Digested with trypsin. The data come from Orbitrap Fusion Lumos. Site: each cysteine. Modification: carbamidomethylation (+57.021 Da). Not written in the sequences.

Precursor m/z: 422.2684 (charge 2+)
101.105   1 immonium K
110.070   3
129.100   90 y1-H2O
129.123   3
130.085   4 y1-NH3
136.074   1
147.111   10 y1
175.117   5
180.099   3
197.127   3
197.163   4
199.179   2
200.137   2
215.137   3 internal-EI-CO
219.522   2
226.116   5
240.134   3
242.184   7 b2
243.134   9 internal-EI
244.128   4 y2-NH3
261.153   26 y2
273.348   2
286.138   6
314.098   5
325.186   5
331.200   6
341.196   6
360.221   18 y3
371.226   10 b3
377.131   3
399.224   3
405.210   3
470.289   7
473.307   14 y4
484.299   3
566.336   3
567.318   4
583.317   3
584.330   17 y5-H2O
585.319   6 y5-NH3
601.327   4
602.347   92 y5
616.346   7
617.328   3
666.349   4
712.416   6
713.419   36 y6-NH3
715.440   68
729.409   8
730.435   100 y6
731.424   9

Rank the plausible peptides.
IKEIVNK
Estimated confidence: almost certain
Competing matches: none